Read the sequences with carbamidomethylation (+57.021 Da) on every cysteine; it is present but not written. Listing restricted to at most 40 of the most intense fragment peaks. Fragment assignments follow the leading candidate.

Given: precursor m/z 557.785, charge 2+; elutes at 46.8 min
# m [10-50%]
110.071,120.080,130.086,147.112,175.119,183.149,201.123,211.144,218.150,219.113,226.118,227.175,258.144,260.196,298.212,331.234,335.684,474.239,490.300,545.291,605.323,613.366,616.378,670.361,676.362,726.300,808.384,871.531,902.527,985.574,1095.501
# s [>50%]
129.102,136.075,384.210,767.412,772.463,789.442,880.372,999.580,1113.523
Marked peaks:
175.119: y1
474.239: y4
670.361: y6
335.684: y6++
767.412: y7
384.210: y7++
219.113: b2
120.080: imm. F
Putative peptide: FAEPPVGQNR [near certain]
Modified residues: none
Chemical formula: C49H75N15O15
Calculated mass: 1113.5567 Da
Intensity explained: 18%
Bond coverage: 5 of 9
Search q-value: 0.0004
From protein: Carboxylic ester hydrolase (g.39966, A0A1B6F8S3)
Neutral mass: 1113.555 Da
Order not fixed by the main ion series: F1-A2, P5-V6, G7-N9

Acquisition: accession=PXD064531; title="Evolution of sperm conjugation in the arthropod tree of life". Recorded for this sample: organism: Cuerna striata; material: spermatostyles (pooled from several males); extract: SDS-PAGE gel slice, in-gel tryptic digest; fraction: gel slice 4. The protease here was trypsin. Run on Orbitrap Fusion Lumos.